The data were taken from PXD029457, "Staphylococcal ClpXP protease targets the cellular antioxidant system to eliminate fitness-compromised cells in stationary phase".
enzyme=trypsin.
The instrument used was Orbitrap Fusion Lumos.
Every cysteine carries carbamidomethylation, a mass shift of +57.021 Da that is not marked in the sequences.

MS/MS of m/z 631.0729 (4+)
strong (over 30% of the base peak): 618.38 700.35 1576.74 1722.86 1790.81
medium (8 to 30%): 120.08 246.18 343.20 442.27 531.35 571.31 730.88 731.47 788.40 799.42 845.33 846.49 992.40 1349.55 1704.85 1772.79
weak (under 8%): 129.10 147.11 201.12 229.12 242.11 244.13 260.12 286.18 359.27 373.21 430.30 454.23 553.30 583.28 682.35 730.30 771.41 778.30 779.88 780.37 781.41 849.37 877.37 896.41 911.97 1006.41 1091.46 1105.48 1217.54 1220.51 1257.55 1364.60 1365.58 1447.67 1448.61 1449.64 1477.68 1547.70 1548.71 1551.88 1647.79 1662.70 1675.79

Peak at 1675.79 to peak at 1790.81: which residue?
For a gap of 115.02, the match is aspartate (D), with residue mass 115.03.

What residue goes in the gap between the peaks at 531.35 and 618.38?
Gap: 87.03 | Match: serine (S) | Residue mass: 87.03

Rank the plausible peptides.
{"KDVVEEVFDDRDEVDLSTALVK": "secure"}

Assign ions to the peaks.
* 1722.86 = y15
* 1790.81 = b15
* 700.35 = b6
* 618.38 = y6
* 799.42 = b7
* 846.49 = y8
* 571.31 = b5
* 120.08 = immonium F
* 531.35 = y5
* 788.40 = y14^2
* 442.27 = b4
* 730.88 = y13^2
* 731.47 = y7
* 246.18 = y2
* 1772.79 = b15-H2O
* 343.20 = b3
* 1704.85 = y15-H2O
* 430.30 = y4
* 1675.79 = b14
* 201.12 = internal LS
* 147.11 = y1
* 1447.67 = b12
* 129.10 = y1-H2O
* 359.27 = y3
* 244.13 = b2
* 682.35 = b6-H2O
* 1647.79 = a14
* 373.21 = internal LSTA
* 242.11 = internal STA-H2O
* 779.88 = y14-NH3^2
* 781.41 = b7-H2O
* 260.12 = internal STA
* 286.18 = internal TAL
* 229.12 = internal VE
* 553.30 = b5-H2O

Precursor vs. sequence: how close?
theoretical_mz=631.0722; error=+1.2 ppm.